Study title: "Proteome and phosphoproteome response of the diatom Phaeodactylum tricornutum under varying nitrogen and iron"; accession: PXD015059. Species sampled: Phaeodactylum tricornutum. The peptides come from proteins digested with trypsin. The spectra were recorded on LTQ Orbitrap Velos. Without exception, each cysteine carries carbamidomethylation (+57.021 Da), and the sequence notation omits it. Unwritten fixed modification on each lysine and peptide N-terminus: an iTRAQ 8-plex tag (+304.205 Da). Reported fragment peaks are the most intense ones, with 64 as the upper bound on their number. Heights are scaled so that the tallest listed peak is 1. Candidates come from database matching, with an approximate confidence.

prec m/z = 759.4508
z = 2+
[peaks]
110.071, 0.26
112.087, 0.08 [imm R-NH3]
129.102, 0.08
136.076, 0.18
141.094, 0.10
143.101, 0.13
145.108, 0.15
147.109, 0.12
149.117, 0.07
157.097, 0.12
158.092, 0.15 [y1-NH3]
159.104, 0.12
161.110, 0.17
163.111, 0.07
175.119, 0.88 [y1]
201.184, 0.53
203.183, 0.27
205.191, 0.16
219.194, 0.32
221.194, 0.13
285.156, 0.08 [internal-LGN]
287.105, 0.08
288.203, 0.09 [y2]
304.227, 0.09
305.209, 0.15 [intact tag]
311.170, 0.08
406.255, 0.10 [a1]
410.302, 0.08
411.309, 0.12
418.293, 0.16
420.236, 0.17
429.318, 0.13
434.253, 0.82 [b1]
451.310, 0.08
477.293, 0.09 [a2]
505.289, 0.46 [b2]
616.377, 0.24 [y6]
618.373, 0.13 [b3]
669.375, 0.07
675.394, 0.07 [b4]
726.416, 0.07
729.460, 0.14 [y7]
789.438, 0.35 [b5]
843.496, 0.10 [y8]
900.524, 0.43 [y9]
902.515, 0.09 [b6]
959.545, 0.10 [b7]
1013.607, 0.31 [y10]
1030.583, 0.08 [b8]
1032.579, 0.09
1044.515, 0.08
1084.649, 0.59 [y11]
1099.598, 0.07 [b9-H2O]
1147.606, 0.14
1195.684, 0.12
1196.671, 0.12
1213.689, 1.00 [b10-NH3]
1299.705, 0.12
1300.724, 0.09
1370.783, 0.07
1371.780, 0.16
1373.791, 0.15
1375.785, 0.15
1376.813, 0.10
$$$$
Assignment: EALGNIGASLLR, probability 99%
PTMs: only the fixed ones
Intensity explained: 55%
Cleavages seen: 10 of 11
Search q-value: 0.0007
From protein: E3 ubiquitin-protein ligase (PHATRDRAFT_37731, B7G3L2)
Neutral mass: 1516.887 Da